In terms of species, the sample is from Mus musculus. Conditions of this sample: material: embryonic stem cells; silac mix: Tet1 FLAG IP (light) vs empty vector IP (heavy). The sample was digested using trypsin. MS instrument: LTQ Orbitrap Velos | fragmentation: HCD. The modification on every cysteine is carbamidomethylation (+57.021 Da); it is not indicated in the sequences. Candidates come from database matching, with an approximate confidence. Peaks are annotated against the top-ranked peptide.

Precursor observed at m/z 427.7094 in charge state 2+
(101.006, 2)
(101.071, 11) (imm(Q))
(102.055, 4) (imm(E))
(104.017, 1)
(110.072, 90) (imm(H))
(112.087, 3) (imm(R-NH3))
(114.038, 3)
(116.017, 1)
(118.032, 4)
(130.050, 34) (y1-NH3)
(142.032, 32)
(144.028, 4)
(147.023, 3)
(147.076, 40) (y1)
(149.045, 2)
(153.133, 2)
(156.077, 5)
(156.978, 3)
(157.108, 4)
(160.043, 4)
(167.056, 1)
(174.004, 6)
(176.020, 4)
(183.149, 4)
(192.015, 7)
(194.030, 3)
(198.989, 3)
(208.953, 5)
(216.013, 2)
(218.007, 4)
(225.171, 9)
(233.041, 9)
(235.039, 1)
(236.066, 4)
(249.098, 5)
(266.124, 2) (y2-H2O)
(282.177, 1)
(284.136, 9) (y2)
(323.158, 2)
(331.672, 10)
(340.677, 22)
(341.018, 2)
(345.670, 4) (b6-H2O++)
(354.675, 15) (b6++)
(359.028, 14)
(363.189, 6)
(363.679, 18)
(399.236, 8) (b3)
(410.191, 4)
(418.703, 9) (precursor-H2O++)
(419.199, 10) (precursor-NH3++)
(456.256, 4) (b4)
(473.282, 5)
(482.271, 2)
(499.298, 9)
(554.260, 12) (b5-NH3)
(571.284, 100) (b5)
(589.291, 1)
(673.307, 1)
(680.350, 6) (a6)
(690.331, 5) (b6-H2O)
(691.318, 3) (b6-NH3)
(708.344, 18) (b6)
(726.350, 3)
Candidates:
1) RIEGDHQ	fair
2) RLEGDHQ	speculative
I/L variants: identical fragment masses.
Precursor neutral mass: 853.404 Da